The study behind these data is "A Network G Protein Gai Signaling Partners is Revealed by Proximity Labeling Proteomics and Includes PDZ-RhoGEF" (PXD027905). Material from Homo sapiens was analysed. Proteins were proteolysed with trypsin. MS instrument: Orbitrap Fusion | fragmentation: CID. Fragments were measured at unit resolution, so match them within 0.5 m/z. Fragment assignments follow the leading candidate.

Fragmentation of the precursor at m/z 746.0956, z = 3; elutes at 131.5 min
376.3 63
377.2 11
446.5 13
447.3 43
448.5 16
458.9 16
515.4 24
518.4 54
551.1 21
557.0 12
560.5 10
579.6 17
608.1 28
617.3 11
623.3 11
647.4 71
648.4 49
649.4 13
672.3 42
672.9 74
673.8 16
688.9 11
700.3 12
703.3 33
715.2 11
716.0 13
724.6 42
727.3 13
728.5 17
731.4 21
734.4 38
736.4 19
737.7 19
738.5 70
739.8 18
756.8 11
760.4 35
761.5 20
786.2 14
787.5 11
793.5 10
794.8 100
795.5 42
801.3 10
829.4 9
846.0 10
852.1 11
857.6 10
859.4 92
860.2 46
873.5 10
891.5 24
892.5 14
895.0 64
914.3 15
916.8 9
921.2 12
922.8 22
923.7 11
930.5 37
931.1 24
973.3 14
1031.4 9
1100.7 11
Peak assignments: 647.4: y6; 787.5: b3; 458.9: b4++; 738.5: b9++; 672.3: a2
ID: [TMT6plex]-K[TMT6plex]ISEGFELLNSGQSIR
Conf.: 0.60